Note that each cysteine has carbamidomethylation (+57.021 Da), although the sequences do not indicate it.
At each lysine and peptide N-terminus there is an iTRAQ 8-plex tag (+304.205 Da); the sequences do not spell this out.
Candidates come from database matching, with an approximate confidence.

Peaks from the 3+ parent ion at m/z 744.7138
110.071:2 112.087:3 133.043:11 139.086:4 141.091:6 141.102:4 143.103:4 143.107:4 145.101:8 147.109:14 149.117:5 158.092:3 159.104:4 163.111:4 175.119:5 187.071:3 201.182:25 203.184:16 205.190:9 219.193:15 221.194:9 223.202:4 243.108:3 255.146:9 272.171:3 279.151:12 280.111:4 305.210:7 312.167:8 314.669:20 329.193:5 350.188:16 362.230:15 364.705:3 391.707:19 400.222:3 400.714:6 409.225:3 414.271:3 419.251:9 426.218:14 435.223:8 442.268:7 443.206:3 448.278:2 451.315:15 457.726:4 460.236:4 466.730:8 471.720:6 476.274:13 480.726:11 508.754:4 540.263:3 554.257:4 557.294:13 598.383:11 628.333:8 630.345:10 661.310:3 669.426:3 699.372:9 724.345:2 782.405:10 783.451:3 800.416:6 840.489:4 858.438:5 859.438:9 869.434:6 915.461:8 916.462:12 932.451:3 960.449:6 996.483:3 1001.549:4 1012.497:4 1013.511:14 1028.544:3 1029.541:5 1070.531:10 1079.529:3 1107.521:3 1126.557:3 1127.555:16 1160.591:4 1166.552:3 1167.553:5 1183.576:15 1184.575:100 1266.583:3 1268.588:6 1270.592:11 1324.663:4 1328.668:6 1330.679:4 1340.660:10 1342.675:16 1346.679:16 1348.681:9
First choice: HDAATCFVDAGNAFK (99%)
Mods: only the fixed ones
Bond coverage: 13 of 14
Measured neutral mass: 2231.120 Da
Residues whose order the peaks leave open: V8-D9
Fragment matches: b3(2+) at 314.669 | b5-18(2+) at 391.707 | b4(2+) at 350.188 | y1 at 451.315 | b2 at 557.294 | b2(2+) at 279.151 | y2 at 598.383 | b6(2+) at 480.726 | immonium C(cam) at 133.043 | b5-18 at 782.405 | b4 at 699.372 | b3 at 628.333 | b1 at 442.268 | tag ion at 305.210 | b6-18(2+) at 471.720 | b6 at 960.449 | b5(2+) at 400.714 | b5 at 800.416 | b7(2+) at 554.257 | y5 at 840.489 | y3 at 669.426 | y4 at 783.451 | b7 at 1107.521 | int AGN at 243.108 | a6 at 932.451 | a1 at 414.271 | b9(2+) at 661.310 | immonium H at 110.071

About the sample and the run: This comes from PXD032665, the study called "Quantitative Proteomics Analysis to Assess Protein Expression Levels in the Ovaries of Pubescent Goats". The sample originates from Capra hircus. Conditions of this sample: strain: Anhui white goat; material: ovary; itraq mix: prepubertal and pubertal ovaries. Digestion enzyme: trypsin. Source instrument: Q Exactive HF.